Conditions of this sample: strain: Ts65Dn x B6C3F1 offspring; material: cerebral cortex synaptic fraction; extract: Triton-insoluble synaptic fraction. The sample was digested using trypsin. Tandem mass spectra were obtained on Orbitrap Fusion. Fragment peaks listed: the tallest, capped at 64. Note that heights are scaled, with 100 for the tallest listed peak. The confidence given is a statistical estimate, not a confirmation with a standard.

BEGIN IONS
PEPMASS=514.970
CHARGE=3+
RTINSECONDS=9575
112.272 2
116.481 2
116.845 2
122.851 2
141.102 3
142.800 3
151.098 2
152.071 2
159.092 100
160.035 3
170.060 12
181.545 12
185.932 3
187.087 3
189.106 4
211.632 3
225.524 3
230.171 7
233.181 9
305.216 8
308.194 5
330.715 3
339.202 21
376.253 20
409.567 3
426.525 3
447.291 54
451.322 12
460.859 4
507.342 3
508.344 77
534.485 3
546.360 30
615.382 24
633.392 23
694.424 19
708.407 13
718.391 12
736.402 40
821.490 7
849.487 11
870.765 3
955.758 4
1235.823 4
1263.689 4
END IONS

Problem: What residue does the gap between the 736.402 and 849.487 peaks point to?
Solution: Gap: 113.085 | Match: leucine or isoleucine (L/I) | Residue mass: 113.084

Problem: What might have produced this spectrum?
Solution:
1. [+304.2071]-AAVSCLWGK[+304.2071] (confidence 0.99)

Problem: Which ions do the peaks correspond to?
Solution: 451.322 = y1 | 508.344 = y2 | 694.424 = y3 | 376.253 = b1 | 447.291 = b2 | 546.360 = b3 | 633.392 = b4 | 736.402 = b5 | 849.487 = b6 | 339.202 = y3-NH3 2+ | 615.382 = b4-H2O | 718.391 = b5-H2O | 708.407 = a5 | 821.490 = a6 | 159.092 = imm W | 305.216 = tag ion

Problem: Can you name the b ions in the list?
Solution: b1, b2, b3, b4, b5 and b6.

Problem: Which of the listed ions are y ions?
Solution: y1, y2 and y3.